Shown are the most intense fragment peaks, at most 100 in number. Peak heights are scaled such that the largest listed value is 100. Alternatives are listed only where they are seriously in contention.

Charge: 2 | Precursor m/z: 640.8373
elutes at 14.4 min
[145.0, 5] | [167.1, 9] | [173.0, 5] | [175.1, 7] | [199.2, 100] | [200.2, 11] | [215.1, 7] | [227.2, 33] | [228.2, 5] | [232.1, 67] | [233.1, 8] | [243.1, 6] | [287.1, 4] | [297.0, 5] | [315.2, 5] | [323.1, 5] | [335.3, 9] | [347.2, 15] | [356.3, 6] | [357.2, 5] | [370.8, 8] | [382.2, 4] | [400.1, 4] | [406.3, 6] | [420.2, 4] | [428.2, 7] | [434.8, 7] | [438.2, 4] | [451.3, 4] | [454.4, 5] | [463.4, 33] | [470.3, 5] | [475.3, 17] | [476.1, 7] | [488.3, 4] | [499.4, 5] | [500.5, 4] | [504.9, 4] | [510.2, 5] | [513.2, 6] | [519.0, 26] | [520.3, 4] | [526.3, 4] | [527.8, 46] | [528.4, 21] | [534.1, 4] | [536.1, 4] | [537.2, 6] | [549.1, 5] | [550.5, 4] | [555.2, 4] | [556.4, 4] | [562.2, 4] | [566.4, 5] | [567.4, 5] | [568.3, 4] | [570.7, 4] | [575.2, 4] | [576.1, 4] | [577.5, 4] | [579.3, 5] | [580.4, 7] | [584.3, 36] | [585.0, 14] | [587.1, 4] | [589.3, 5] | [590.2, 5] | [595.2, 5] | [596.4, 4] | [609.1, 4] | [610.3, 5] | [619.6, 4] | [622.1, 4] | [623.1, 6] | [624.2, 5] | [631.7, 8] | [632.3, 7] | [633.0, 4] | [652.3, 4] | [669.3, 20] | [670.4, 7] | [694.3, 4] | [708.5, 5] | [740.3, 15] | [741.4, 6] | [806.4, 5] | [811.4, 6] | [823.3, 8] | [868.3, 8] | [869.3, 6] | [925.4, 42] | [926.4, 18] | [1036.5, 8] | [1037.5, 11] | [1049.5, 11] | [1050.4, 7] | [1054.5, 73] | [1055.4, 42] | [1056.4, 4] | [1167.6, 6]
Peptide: IIEGGAAH(+57.02)KDGR (fair)
Measured neutral mass: 1279.660 Da
Fragment annotation: 175.1 -> y1, 199.2 -> a2, 215.1 -> y2-17, 227.2 -> b2, 232.1 -> y2, 347.2 -> y3, 356.3 -> b3, 463.4 -> y9^2, 470.3 -> b5, 475.3 -> y4, 476.1 -> y4+i, 519.0 -> y10-18^2, 527.8 -> y10^2, 584.3 -> y11^2, 631.7 -> precursor-18^2, 652.3 -> y5-17, 669.3 -> y5, 670.4 -> y5+i, 740.3 -> y6, 741.4 -> y6+i, 806.4 -> b8, 811.4 -> y7, 868.3 -> y8, 925.4 -> y9, 926.4 -> y9+i, 1036.5 -> y10-18, 1037.5 -> y10-17, 1049.5 -> b10, 1050.4 -> b10+i, 1054.5 -> y10, 1055.4 -> y10+i, 1167.6 -> y11

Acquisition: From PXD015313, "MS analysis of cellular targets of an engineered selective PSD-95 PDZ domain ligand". This sample is of Rattus norvegicus origin. Recorded for this sample: strain: Sprague-Dawley; material: brain lysate pull-down; extract: streptavidin pull-down, in-gel tryptic digest. Proteins were cut into peptides with trypsin. Spectra from Orbitrap Fusion Lumos, fragmentation method HCD. The fragment scans are low resolution (about ±0.5 m/z).